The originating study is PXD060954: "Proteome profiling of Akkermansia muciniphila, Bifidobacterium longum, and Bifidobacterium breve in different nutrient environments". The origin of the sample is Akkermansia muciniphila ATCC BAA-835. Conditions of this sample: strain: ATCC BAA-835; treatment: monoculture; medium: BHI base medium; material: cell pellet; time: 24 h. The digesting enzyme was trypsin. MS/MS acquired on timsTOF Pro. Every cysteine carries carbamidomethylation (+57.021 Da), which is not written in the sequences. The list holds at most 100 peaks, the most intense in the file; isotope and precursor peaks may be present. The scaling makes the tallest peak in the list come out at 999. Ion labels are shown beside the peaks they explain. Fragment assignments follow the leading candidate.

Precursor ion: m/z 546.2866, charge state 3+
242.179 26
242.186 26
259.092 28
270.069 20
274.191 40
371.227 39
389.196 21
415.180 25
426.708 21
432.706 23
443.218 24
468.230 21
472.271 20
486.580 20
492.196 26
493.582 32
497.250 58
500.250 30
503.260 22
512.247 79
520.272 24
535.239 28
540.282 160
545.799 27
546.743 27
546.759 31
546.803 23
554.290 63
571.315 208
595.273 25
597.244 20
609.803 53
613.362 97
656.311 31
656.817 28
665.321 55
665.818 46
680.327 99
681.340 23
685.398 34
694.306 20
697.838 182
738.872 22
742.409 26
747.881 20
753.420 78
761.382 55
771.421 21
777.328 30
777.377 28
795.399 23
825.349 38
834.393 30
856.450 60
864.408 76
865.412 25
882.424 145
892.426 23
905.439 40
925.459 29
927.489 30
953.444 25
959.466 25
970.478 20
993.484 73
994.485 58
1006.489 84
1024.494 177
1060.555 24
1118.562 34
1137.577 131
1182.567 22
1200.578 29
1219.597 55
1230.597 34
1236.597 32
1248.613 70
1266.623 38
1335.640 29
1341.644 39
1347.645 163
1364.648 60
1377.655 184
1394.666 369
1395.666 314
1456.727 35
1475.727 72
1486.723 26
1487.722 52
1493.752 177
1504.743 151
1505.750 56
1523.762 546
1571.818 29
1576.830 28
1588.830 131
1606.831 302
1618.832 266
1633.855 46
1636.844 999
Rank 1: no confident match
Precursor neutral mass: 1635.838 Da